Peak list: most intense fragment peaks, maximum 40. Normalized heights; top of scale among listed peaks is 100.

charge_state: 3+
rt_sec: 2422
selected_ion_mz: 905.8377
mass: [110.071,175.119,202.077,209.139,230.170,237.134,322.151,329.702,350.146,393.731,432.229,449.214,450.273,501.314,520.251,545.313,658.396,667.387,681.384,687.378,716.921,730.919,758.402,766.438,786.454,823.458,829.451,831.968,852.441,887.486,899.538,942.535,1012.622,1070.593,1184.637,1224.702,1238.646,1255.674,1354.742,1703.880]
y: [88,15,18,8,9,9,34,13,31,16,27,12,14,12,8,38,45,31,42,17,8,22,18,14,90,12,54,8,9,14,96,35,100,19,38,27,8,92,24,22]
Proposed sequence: (+229.16)-SDIIQLLPDHVANQIAAGEVVQR
Probability: 99%
Mods: a TMT 6/10/11-plex tag on the N-terminus
Elemental formula: C116[13C]4H200N33[15N]O37
Monoisotopic mass: 2714.4918 Da
Precursor error: -0.2 ppm
Share of listed intensity explained: 87%
Backbone bonds with an ion: 16 of 22
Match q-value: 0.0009
Measured neutral mass: 2714.491 Da
Explained peaks: 1012.622 b7, 899.538 b6, 1255.674 y12, 786.454 b5, 110.071 immonium H, 829.451 y8, 658.396 b4, 681.384 b10^2, 545.313 b3, 1184.637 y11, 942.535 y9, 350.146 PDH internal, 432.229 b2, 1224.702 b9, 1354.742 y13, 1703.880 y16, 730.919 b11^2, 1070.593 y10, 687.378 y6, 175.119 y1, 887.486 b14^2, 766.438 b12^2, 501.314 y4, 449.214 PDHV internal, 823.458 b13^2, 230.170 tag ion, 852.441 y16^2, 237.134 HV internal, 1238.646 y12-17, 209.139 HV-28 internal, 520.251 PDHVA internal

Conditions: The biological source of the sample is Chryseobacterium sp. P567. Experimental condition: strain: WX1; material: cells; time: 24 h; medium: doxycycline degradation medium. The enzyme used for digestion was trypsin. Fragmentation was carried out by HCD, with Orbitrap Exploris 480 as the instrument.